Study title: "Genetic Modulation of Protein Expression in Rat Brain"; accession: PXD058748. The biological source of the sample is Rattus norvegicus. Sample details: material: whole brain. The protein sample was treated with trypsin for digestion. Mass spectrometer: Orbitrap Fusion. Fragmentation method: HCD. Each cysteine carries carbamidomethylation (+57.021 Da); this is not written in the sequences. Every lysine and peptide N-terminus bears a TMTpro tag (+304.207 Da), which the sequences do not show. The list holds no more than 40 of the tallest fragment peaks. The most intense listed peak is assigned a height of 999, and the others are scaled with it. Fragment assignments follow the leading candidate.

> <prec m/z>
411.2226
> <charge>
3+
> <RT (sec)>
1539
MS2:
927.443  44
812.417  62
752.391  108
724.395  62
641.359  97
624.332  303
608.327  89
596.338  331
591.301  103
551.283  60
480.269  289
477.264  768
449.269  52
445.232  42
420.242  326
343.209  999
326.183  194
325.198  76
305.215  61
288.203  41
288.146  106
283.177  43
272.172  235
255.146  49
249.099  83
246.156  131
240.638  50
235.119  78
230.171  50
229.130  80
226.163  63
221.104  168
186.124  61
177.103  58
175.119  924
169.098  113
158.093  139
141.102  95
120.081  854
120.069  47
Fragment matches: 120.081 -> immonium F, 141.102 -> int. PA-CO, 158.093 -> y1-NH3, 169.098 -> int. PA, 175.119 -> y1, 229.130 -> y2-NH3, 235.119 -> int. HP, 240.638 -> y4²⁺, 246.156 -> y2, 305.215 -> intact tag, 325.198 -> y3-H2O, 326.183 -> y3-NH3, 343.209 -> y3, 420.242 -> b1, 445.232 -> b5²⁺, 449.269 -> a2, 477.264 -> b2, 480.269 -> y4, 591.301 -> y5-NH3, 596.338 -> a3, 608.327 -> y5, 624.332 -> b3, 724.395 -> a4, 752.391 -> b4, 812.417 -> y7
Candidate peptides:
#1 DGFQHPAR, almost certain, 99%
Formula: C48[13C]7H83N15[15N]2O15 | Monoisotopic mass: 1230.6430 Da | Mass error: +2.4 ppm | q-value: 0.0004 | Neutral mass: 1230.646 Da